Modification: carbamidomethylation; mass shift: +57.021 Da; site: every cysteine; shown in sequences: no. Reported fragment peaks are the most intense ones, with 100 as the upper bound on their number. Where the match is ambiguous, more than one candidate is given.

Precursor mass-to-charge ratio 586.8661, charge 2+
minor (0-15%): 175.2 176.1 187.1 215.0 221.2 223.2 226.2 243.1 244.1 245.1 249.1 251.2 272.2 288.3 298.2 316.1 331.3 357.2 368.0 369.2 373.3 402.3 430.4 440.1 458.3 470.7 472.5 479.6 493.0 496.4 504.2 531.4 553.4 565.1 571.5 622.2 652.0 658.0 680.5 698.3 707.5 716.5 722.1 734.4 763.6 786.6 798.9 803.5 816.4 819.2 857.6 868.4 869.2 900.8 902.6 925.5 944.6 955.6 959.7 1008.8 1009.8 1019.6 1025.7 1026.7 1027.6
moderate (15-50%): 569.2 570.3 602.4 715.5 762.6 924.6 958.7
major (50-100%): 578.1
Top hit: TLTAAIATVLAK
Conf.: 0.99
Next best: n/a
Mods: none
Chemical formula: C53H97N13O16
Bond coverage: 9 of 11
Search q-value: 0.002
Organism: Staphylococcus aureus
Interpreted peaks:
m/z 331.3: y3
m/z 531.4: y5
m/z 602.4: y6
m/z 715.5: y7
m/z 786.6: y8
m/z 857.6: y9
m/z 958.7: y10
m/z 458.3: b5
m/z 955.6: b10
m/z 1026.7: b11
m/z 369.2: b4-H2O
m/z 553.4: b6-H2O
m/z 1008.8: b11-H2O
m/z 288.3: a3
m/z 578.1: p-H2O^2
m/z 716.5: y7 13C
m/z 959.7: y10 13C
m/z 1009.8: b11-H2O 13C
m/z 1027.6: b11 13C

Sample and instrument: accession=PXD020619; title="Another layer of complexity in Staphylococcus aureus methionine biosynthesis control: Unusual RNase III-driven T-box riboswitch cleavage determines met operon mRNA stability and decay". Species sampled: Staphylococcus aureus subsp. aureus str. Newman. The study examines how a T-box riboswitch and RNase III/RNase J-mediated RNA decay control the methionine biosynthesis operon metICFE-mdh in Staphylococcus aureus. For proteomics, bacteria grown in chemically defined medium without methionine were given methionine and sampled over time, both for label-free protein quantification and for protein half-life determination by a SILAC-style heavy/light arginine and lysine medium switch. Sample details: strain: Newman; material: cells; medium: chemically defined medium without methionine; treatment: methionine addition after methionine deprivation; dose: 10 mM methionine. Peptides were generated by digestion with trypsin. The fragment scans are low resolution (about ±0.5 m/z).